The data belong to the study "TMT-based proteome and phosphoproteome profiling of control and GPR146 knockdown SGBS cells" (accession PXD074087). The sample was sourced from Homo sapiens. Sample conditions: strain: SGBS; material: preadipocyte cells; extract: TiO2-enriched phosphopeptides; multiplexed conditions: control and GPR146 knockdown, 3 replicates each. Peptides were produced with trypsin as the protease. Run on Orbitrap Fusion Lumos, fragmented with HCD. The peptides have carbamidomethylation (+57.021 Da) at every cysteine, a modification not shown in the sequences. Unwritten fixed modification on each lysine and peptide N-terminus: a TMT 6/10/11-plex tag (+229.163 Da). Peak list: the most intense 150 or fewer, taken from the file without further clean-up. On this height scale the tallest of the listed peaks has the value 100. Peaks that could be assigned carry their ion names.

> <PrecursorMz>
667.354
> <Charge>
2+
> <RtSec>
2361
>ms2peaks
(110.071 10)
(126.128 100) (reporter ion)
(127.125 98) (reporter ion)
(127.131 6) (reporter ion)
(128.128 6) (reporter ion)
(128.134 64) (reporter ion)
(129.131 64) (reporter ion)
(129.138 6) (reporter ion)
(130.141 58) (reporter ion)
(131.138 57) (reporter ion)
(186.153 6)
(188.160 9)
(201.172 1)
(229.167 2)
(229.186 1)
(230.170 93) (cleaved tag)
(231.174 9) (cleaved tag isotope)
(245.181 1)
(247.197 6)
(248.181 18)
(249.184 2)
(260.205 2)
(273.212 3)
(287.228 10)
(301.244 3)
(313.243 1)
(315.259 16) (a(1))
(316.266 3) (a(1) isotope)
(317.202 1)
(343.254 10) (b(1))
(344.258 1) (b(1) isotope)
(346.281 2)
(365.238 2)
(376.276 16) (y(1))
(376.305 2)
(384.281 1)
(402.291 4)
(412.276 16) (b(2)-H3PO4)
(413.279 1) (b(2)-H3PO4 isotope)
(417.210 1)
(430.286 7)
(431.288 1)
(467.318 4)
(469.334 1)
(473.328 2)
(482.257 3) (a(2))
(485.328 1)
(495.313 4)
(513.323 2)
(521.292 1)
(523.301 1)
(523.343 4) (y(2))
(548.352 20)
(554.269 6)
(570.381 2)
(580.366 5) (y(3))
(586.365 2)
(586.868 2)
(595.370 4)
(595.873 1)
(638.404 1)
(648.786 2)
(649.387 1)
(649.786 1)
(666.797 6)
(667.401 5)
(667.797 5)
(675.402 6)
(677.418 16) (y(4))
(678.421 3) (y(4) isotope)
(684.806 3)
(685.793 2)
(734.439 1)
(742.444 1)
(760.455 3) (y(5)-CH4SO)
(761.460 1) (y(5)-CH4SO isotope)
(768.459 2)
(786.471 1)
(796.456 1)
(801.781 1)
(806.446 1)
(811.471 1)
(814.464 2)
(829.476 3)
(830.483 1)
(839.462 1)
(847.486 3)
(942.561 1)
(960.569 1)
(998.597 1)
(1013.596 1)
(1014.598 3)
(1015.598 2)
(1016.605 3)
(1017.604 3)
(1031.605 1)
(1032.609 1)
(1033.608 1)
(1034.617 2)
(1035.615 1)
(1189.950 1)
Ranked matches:
1. IS(ph)M(ox)PGFK | confident
Intensity explained: 75%; Bond coverage: 5 of 6; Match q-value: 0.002; Source protein: Neuroblast differentiation-associated protein AHNAK (AHNAK, Q09666); Taxon: Homo sapiens; Observed mass: 1332.693 Da; Order not shown by the fragments: S2-M3